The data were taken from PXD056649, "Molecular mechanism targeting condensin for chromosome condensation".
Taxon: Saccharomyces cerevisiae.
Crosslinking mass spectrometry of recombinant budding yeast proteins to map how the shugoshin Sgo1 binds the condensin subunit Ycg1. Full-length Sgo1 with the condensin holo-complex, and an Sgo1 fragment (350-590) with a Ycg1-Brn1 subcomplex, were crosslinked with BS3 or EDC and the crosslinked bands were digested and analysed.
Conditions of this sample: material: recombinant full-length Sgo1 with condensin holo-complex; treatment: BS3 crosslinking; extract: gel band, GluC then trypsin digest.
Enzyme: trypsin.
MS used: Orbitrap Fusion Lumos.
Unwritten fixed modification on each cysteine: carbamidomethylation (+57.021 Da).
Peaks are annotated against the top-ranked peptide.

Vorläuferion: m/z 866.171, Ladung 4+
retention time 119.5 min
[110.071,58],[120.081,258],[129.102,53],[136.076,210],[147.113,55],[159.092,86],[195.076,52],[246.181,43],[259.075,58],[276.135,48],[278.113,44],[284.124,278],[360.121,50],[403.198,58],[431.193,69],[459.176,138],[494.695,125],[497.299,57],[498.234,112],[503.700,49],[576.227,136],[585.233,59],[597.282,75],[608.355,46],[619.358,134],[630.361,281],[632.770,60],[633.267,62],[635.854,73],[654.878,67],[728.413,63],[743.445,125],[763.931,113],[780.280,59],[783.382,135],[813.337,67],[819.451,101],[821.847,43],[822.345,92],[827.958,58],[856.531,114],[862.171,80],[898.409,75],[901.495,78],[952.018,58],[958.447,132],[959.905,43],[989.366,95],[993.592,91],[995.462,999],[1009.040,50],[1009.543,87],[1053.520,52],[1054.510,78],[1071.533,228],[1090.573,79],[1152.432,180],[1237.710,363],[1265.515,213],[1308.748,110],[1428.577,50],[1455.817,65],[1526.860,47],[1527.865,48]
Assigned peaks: 147.113 = y1 +K | 246.181 = y2 +V | 630.361 = y5 +PTW | 743.445 = y6 +L | 856.531 = y7 +L | 993.592 = y8 +H | 497.299 = y8(2+) | 1237.710 = y10 +PF | 619.358 = y10(2+) | 1308.748 = y11 +A | 654.878 = y11(2+) | 1455.817 = y12 +F | 728.413 = y12(2+) | 1526.860 = y13 +A | 763.931 = y13(2+) | 827.958 = y14(2+) +Q | 901.495 = y15(2+) +F | 952.018 = y16(2+) +T | 1009.040 = y17(2+) +N | 1090.573 = y18(2+) +Y | 503.700 = b8(2+) | 585.233 = b9(2+) +Y | 129.102 = y1-H2O | 819.451 = y14-NH3(2+) | 259.075 = b2-NH3 | 360.121 = b3-NH3 | 459.176 = b7-H2O(2+) | 989.366 = b8-NH3 | 494.695 = b8-H2O(2+) | 1152.432 = b9-NH3 | 576.227 = b9-H2O(2+) | 1265.515 = b10-NH3 | 632.770 = b10-H2O(2+) | 633.267 = b10-NH3(2+) | 1428.577 = b11-NH3 | 821.847 = b13-H2O(2+) | 822.345 = b13-NH3(2+) | 959.905 = b15-NH3(2+) | 276.135 = FQ internal | 278.113 = YN internal | 608.355 = PFHLL internal | 110.071 = imm H | 120.081 = imm F | 136.076 = imm Y | 159.092 = imm W | 1009.543 = y17(2+) isotope | 1527.865 = y13 isotope
Matches:
#1 QM(ox)TYEEHAYIYNTFQAFAPFHLLPTWVK | 99%
Modified residues: oxidation on M2
Elemental formula: C166H229N37O43S
Intensity explained: 63%
Bond coverage: 17 of 27